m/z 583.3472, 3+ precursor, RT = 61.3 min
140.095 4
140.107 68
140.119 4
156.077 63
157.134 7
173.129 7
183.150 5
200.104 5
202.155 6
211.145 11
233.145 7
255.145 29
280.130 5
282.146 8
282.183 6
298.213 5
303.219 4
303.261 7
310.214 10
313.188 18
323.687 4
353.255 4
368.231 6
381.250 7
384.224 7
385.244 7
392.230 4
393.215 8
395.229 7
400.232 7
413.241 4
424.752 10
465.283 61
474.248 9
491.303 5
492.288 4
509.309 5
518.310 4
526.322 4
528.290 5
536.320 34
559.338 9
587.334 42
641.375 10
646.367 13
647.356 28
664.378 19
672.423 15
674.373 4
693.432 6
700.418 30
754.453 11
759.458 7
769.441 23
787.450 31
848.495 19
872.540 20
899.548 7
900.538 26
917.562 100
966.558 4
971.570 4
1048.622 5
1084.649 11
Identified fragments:
y1 +H 156.077
y2 +V 255.145
y3 +L 368.231
y4 +P 465.283
y4^2 233.145
y5 +A 536.320
y6 +Q 664.378
y7 +K(+56.03) 848.495
y7^2 424.752
y9 +SL 1048.622
b4 474.248
b5 +L 587.334
b6 +I 700.418
b7 +S 787.450
b8 +L 900.538
b9 +K(+56.03) 1084.649
y6-NH3 647.356
b7-H2O 769.441
a5 559.338
a6 672.423
a7 759.458
a8 872.540
int. PL-CO 183.150
int. QA 200.104
int. PL 211.145
int. APL 282.183
int. LK(+56.03) 298.213
int. PLV 310.214
int. K(+56.03)Q 313.188
int. APLV 381.250
int. K(+56.03)QA 384.224
int. SLK(+56.03) 385.244
Proposed sequence: MRSVLISLK(+56.03)QAPLVH (prob. 0.90)
Modifications: propionylation on K9
Elemental formula: C79H138N22O20S
Monoisotopic mass: 1747.0178 Da
Matched intensity: 63%
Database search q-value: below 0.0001
Protein: Clathrin light chain A (CLTA, P09496)
Position in protein: 234-248
Protein's organism: Homo sapiens
Order not shown by the fragments: M1-V4

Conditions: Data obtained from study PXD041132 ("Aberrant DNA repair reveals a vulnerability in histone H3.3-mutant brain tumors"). The sample material stems from Homo sapiens. For digestion, trypsin was used. Instrument: Q Exactive HF (fragmentation by HCD).